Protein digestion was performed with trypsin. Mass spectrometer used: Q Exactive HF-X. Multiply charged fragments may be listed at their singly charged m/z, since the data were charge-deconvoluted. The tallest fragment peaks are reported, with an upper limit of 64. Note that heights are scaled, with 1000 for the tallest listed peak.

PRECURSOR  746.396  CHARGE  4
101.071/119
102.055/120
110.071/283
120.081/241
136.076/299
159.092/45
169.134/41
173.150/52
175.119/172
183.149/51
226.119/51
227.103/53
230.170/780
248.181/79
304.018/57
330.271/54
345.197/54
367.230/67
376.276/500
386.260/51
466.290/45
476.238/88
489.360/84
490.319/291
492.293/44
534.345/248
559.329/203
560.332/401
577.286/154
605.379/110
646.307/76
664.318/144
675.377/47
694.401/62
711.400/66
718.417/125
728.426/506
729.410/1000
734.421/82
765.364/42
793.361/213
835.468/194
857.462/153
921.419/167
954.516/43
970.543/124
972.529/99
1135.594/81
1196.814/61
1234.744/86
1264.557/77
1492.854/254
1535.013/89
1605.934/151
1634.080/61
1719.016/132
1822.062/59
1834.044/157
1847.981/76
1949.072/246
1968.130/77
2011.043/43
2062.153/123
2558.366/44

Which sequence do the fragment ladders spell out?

The neutral mass is 2981.555 Da for the 4+ precursor at m/z 746.396.

The y series goes from the C-terminus, and its starting value is water plus a proton (19.018):
y1 175.119: +156.101 = R
y? 492.293: +317.174 = a gap of unknown composition
y? 605.379: +113.086 = L/I
y? 734.421: +129.042 = E
y? 835.468: +101.047 = T
y? 972.529: +137.061 = H
y? 1135.594: +163.065 = Y
y? 1492.854: +357.260 = K(+229.16)
y? 1605.934: +113.080 = L/I
y? 1719.016: +113.082 = L/I
y? 1834.044: +115.028 = D
y? 1949.072: +115.028 = D
y? 2062.153: +113.081 = L/I
From the final y ion to the whole peptide (MH+): 920.41 = a gap of unknown composition

b series, N-terminal end first, starting from the mass of a proton (1.007):
b1 345.197: +344.190 = D with the terminal +229.16
b2 476.238: +131.041 = M
b3 577.286: +101.048 = T
b4 664.318: +87.032 = S
b5 793.361: +129.043 = E
b6 921.419: +128.058 = Q
b? 1264.557: +343.138 = a gap of unknown composition
b? 1847.981: +583.424 = a gap of unknown composition
b? 2011.043: +163.062 = Y

From these steps alone: [TMT6plex]-DMTSEQLDDLLK[TMT6plex]YHTEL(317.174 Da)R. Each L may be isoleucine.

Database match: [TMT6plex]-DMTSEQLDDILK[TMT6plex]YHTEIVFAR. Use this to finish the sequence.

Gap 317.174 -> VFA (317.174)
Whole peptide: calculated 2981.557 Da, measured 2981.555.

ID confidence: 0.99
Peak identities:
m/z 230.170: tag ion
m/z 136.076: immonium Y
m/z 110.071: immonium H
m/z 1492.854: y10
m/z 1949.072: y14
m/z 120.081: immonium F
m/z 793.361: b5
m/z 835.468: y7
m/z 175.119: y1
m/z 921.419: b6
m/z 1834.044: y13
m/z 577.286: b3
m/z 1605.934: y11
m/z 664.318: b4
m/z 1719.016: y12
m/z 2062.153: y15
m/z 102.055: immonium E
m/z 101.071: immonium Q
m/z 605.379: y5
m/z 972.529: y8
m/z 476.238: b2
m/z 734.421: y6
m/z 1135.594: y9
m/z 1264.557: b9
m/z 1847.981: b12
m/z 646.307: b4-H2O
m/z 345.197: b1
m/z 492.293: y4
m/z 954.516: y8-H2O
m/z 2011.043: b13
m/z 765.364: a5